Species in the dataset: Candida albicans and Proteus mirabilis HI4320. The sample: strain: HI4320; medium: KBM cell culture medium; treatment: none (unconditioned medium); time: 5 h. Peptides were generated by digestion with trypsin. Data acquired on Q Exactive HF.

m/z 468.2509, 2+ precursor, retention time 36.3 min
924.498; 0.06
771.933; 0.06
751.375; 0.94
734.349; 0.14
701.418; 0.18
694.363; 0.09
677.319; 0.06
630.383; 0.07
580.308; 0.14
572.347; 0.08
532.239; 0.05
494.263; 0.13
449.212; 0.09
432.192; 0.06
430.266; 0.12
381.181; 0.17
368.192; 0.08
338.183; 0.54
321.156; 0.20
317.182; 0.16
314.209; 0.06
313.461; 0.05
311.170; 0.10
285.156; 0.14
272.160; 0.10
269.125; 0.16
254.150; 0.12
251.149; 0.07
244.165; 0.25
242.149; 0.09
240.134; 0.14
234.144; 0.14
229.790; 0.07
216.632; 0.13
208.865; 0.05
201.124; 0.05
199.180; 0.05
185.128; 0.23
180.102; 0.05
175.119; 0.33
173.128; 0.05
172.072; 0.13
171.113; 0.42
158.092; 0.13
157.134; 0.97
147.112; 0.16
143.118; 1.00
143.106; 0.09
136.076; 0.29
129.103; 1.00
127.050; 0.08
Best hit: ALGNIEYR, probability 0.98
PTMs: none
Molecular formula: C41H66N12O13
Calculated monoisotopic mass: 934.4872 Da
Bonds covered: 5 of 7
Protein match: Autonomous glycyl radical cofactor (grcA, B4F057)
Protein's organism: Proteus mirabilis
Specificity: one end was not made by the enzyme
Peak assignments: {"imm Y": 136.076, "LG-CO internal": 143.118, "a2": 157.134, "y1-NH3": 158.092, "LG internal": 171.113, "GN internal": 172.072, "y1": 175.119, "b2": 185.128, "b3": 242.149, "LGN internal": 285.156, "y2-NH3": 321.156, "y2": 338.183, "y3-H2O": 449.212, "y4": 580.308, "y5-NH3": 677.319, "y6-NH3": 734.349, "y6": 751.375}